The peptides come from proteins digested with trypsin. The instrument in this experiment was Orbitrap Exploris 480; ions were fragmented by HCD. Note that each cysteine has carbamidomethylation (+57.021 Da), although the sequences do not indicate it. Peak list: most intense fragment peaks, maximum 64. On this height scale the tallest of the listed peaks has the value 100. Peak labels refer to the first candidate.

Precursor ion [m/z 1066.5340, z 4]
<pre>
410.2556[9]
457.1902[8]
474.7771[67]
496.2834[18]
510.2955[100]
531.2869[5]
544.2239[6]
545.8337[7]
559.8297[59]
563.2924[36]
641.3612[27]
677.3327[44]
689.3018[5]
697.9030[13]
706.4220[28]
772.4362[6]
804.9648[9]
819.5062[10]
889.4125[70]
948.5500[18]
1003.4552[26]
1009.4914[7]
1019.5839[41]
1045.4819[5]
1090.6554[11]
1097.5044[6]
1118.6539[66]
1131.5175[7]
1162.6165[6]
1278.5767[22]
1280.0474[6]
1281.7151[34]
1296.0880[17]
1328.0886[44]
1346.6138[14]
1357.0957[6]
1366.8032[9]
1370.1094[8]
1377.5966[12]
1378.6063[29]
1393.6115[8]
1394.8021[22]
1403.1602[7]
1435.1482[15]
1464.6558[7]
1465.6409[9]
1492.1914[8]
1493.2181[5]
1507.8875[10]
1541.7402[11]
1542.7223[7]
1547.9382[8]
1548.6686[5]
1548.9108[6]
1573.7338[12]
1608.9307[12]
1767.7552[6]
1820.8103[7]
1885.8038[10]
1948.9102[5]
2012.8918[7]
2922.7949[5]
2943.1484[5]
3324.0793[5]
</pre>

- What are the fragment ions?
  m/z 563.29: y4
m/z 677.33: y5
m/z 889.41: y7
m/z 1003.46: y8
m/z 1131.52: y9
m/z 1278.58: y10
m/z 1393.61: y11
m/z 1464.66: y12
m/z 2012.89: y16
m/z 1328.09: y22 2+
m/z 1378.61: y23 2+
m/z 1435.15: y24 2+
m/z 496.28: b4
m/z 706.42: b6
m/z 819.51: b7
m/z 410.26: b7 2+
m/z 948.55: b8
m/z 474.78: b8 2+
m/z 1019.58: b9
m/z 510.30: b9 2+
m/z 1118.65: b10
m/z 559.83: b10 2+
m/z 1281.72: b11
m/z 641.36: b11 2+
m/z 1394.80: b12
m/z 697.90: b12 2+
m/z 1507.89: b13
m/z 1608.93: b14
m/z 804.96: b14 2+
m/z 1296.09: y22-CH4SO 2+
m/z 1346.61: y23-CH4SO 2+
m/z 1370.11: y23-NH3 2+
m/z 1403.16: y24-CH4SO 2+
m/z 1090.66: a10
m/z 1366.80: a12
m/z 457.19: PTEE internal
m/z 544.22: PTEES internal

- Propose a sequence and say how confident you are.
  1. REPLPLLEAVYLITPTEESVKCLM(+15.99)ADFQNPDNPQYR, 99%

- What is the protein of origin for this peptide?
  Sec1-like protein (O62547, Doryteuthis pealeii), residues 62 to 97.

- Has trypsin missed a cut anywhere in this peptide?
  Count: 2. Location: after R1 and K21.